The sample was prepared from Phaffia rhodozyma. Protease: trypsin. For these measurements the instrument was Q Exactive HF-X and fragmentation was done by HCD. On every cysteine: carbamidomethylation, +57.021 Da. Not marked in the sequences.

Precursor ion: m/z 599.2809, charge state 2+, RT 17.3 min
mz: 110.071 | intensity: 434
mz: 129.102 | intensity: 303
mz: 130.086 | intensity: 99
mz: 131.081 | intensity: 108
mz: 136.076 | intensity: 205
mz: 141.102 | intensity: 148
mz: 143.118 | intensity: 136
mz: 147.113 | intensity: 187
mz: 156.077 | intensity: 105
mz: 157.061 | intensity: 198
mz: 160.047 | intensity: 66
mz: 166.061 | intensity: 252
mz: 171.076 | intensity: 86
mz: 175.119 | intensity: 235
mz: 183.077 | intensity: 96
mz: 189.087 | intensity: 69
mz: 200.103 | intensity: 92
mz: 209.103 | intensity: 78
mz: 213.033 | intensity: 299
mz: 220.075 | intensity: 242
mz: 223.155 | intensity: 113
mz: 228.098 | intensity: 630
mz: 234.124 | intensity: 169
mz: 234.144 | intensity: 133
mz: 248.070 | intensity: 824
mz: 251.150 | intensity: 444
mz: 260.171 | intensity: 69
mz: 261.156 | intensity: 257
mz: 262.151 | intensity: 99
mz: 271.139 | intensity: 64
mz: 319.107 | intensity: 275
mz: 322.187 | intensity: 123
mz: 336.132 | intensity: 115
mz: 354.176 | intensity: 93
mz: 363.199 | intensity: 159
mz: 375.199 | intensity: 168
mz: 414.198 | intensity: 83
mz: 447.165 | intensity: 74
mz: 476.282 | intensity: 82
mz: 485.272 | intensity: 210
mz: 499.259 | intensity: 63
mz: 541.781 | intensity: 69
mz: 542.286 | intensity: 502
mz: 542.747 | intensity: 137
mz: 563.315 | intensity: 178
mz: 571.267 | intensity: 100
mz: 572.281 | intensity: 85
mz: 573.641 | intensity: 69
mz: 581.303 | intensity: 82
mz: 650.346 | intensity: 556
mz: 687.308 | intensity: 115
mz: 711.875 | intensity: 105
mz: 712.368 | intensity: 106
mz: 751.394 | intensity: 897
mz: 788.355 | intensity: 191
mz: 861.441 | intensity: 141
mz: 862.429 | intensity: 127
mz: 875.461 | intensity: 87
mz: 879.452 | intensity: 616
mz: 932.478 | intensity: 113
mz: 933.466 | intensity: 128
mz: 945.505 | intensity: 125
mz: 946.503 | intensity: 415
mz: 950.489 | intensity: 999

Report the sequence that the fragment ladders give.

With m/z 599.2809 and charge 2+, the precursor has a neutral mass of 1196.547 Da.

In the y series, reading runs from the C-terminus and begins at water plus a proton (19.018):
y1 175.119: +156.101 = R
y2 262.151: +87.032 = S
y3 363.199: +101.048 = T
y4 476.282: +113.083 = L/I
y5 563.315: +87.033 = S
y6 650.346: +87.031 = S
y7 751.394: +101.048 = T
y8 879.452: +128.058 = Q
y9 950.489: +71.037 = A
Going from the last y ion to the whole peptide (MH+): 247.07 = a gap consistent with C(+57.02) + S

b series, read from the N-terminus, beginning at a proton (1.007):
b2 248.070: +247.063 = a gap consistent with C(+57.02) + S
b3 319.107: +71.037 = A
b4 447.165: +128.058 = Q

Partial sequence: (247.063 Da)AQTSSLTSR. Read L as L or I.

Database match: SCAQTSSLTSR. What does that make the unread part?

247.063: SC(cam), 247.063 by calculation
Whole peptide: calculated 1196.546 Da, measured 1196.547.

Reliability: very high, 99%
Annotated peaks: 171.076 (internal-TS-H2O) | 175.119 (y1) | 189.087 (internal-TS) | 200.103 (internal-AQ) | 220.075 (a2) | 248.070 (b2) | 262.151 (y2) | 319.107 (b3) | 363.199 (y3) | 447.165 (b4) | 476.282 (y4) | 563.315 (y5) | 650.346 (y6) | 751.394 (y7) | 861.441 (y8-H2O) | 862.429 (y8-NH3) | 879.452 (y8) | 932.478 (y9-H2O) | 933.466 (y9-NH3) | 950.489 (y9)